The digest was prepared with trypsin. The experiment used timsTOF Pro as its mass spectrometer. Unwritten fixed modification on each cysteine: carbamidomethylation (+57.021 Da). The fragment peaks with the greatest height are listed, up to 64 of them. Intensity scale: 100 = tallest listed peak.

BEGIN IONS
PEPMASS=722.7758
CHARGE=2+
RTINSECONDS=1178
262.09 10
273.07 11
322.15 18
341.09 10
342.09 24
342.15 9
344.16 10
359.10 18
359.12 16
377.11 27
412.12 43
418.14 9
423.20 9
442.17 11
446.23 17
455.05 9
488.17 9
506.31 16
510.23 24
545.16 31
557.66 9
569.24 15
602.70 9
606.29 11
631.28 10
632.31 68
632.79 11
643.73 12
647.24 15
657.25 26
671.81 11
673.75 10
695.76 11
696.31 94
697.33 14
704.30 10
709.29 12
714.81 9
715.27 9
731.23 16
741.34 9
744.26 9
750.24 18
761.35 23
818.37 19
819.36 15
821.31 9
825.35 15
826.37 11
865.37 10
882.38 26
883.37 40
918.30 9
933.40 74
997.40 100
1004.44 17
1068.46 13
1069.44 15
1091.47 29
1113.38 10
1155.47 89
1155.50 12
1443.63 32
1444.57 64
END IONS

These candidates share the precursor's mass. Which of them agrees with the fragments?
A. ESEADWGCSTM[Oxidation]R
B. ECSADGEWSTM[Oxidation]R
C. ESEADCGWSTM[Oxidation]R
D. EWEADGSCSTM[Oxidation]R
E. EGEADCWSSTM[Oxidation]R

ECSADGEWSTM[Oxidation]R, listed as B.

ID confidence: near certain, 99%
Explained peaks: y2 +M[Oxidation]R = 322.15, y3 +T = 423.20, y4 +S = 510.23, y5 +W = 696.31, y6 +E = 825.35, y7 +G = 882.38, y8 +D = 997.40, y9 +A = 1068.46, y10 +S = 1155.47, b3 +ECS = 377.11, y5-CH4SO = 632.31, y8-CH4SO = 933.40, y9-CH4SO = 1004.44, y10-CH4SO = 1091.47, y10-H2O++ = 569.24, b3-H2O = 359.10, b5-H2O = 545.16, b7-H2O = 731.23, internal-DGEW = 488.17